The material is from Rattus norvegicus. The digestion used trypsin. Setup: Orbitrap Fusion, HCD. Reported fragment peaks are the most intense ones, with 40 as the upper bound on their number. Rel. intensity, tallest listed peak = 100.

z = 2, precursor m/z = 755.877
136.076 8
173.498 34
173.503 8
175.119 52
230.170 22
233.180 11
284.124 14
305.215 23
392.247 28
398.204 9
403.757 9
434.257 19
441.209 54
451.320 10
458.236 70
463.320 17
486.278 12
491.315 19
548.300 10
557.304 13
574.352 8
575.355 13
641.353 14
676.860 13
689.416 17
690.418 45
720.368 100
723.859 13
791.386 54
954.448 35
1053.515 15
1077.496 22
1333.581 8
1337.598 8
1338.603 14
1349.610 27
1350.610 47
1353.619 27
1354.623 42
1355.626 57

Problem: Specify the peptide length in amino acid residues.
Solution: 10 residues.

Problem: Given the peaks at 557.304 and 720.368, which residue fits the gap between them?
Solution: The spacing comes out at 163.064. That corresponds to tyrosine (Y), residue mass 163.063.

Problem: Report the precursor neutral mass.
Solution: Evaluating 2 × (m/z − 1.00728) gives 1509.739 Da.

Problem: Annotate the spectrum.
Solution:
mz,ion
136.08,Imm-Y
175.12,y1
284.12,int. PGE
305.22,tag ion
434.26,b1
441.21,y4-NH3
458.24,y4
548.30,b2
557.30,y5
720.37,y6
791.39,b4
954.45,b5
1053.52,b6
1077.50,y9

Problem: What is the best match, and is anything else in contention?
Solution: (tmtpro)-ENQDYVPGER
Reliability: almost certain, 99%
Runners-up: none close

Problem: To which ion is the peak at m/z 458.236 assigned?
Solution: The ion y4 gives the peak at m/z 458.236; it corresponds to the last 4 residues (PGER), charge 1+.

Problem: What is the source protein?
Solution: Plexin-B1 (Plxnb1, D3ZDX5), residues 1846 to 1855.

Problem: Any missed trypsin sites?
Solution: No, none.